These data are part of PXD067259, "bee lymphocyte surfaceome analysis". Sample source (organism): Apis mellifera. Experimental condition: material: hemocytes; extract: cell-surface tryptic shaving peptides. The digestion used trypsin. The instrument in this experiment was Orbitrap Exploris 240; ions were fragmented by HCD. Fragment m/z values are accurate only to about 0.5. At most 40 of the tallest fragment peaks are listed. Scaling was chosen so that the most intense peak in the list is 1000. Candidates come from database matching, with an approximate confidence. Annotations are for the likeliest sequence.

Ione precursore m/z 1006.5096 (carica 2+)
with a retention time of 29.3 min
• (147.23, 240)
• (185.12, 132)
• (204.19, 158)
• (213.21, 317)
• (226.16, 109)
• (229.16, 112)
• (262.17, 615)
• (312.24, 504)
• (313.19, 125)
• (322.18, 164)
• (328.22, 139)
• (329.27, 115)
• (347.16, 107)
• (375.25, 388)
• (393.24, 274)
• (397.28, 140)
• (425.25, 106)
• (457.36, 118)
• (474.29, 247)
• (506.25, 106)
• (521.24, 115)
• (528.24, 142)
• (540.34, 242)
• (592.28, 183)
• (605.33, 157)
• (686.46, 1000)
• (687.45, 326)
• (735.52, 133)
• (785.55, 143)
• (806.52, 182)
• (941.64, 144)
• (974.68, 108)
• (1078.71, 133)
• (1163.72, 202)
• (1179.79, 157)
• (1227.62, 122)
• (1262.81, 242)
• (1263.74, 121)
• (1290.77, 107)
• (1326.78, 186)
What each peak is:
- y1, 147.23
- y2, 262.17
- b3, 322.18
- y3 or b4-H2O, 375.25
- b4, 393.24
- y4-NH3, 457.36
- y4, 474.29
- b5, 521.24
- b6, 592.28
- y6, 686.46
- y6 isotope, 687.45
- y7, 785.55
- y9, 941.64
- y10, 1078.71
- y11, 1179.79
- b12, 1227.62
- y12-NH3, 1290.77
- b13, 1326.78
Rank 1: SSM[+15.9949]AQALQTHGVVPDVIDK
Probability: 0.99
Next best: none found
Mods: oxidation on M3 | Formula: C85H142N24O30S | Backbone bonds with an ion: 12 of 18 | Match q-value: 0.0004 | Taxon: Apis mellifera | Precursor neutral mass: 2011.005 Da | Cleavage: one end was not made by the enzyme